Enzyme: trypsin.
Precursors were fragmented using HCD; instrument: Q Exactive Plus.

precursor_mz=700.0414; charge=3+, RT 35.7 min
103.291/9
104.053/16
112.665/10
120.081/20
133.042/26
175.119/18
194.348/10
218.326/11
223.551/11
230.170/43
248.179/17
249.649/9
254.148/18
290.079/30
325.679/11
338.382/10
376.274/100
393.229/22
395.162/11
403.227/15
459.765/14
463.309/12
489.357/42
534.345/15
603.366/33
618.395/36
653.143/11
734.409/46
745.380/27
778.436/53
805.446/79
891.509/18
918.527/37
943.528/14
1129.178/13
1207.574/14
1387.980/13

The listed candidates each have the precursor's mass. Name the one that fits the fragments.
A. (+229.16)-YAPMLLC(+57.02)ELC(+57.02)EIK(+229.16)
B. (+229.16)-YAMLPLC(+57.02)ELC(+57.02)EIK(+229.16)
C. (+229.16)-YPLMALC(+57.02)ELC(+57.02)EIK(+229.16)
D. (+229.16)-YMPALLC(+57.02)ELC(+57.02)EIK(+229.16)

Option C.

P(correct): 0.99
What each peak is:
y1	376.27
y2	489.36
y3	618.40
y4	778.44
y5	891.51
b1	393.23
b3	603.37
b4	734.41
b5	805.45
b6	918.53
C(+57.02)E internal	290.08
Imm-M	104.05
Imm-C(cam)	133.04
cleaved tag	230.17